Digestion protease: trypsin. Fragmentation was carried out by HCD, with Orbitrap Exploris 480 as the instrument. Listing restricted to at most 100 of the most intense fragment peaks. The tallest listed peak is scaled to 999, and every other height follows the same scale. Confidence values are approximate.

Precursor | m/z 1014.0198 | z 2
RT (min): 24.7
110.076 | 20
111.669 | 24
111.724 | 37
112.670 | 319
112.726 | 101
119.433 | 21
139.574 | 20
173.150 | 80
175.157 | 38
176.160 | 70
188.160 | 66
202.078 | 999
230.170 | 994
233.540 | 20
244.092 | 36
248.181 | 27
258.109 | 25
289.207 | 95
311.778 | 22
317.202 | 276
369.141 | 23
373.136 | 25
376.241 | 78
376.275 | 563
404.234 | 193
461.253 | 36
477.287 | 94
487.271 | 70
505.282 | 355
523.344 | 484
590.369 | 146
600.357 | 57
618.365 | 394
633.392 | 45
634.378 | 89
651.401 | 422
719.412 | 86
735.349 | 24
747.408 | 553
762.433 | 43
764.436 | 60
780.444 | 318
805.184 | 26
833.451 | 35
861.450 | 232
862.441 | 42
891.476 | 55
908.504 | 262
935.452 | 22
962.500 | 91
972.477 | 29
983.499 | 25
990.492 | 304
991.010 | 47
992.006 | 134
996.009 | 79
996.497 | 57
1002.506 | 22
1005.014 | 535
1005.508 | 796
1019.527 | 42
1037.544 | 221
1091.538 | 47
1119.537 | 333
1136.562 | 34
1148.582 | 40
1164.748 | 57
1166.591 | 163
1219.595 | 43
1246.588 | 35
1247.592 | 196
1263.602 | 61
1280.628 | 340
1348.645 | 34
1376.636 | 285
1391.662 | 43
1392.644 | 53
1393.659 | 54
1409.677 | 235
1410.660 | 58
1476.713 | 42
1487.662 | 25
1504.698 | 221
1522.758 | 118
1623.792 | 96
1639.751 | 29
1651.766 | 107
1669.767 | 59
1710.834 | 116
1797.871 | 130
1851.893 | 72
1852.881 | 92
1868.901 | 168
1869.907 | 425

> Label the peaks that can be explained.
tag ion: 230.170
int EN: 244.092
int EQ: 258.109
a1: 289.207
b1: 317.202
int ENE: 373.136
a2: 376.241
y1: 376.275
b2: 404.234
a3: 477.287
b3-H2O: 487.271
b3: 505.282
y2: 523.344
a4: 590.369
b4-H2O: 600.357
b4: 618.365
y3-H2O: 633.392
y3-NH3: 634.378
y3: 651.401
a5: 719.412
b5: 747.408
y4-H2O: 762.433
y4: 780.444
a6: 833.451
b6: 861.450
y5-NH3: 891.476
y5: 908.504
a7: 962.500
b7-H2O: 972.477
b7: 990.492
prec-H2O++: 1005.014
prec-NH3++: 1005.508
y6-H2O: 1019.527
y6: 1037.544
a8: 1091.538
b8: 1119.537
y7-H2O: 1148.582
y7: 1166.591
a9: 1219.595
b9: 1247.592
y8-NH3: 1263.602
y8: 1280.628
a10: 1348.645
b10: 1376.636
y9-H2O: 1391.662
y9-NH3: 1392.644
y9-NH3 M+1: 1393.659
y9: 1409.677
b11-NH3: 1487.662
b11: 1504.698
y10: 1522.758
y11: 1623.792
b12: 1651.766
y12: 1710.834

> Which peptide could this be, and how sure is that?
(+229.16)-SSTLENEEQEQFK(+229.16) (confident, 99%)

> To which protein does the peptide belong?
DNA-binding response regulator (AOB46_08200, A0A0N0ZXA0, Chryseobacterium indologenes), residues 121 to 133 (not unique: other genes encoding it, 1).

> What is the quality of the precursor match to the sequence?
The error is -0.5 ppm, given a calculated m/z of 1014.0203.

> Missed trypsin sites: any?
None present.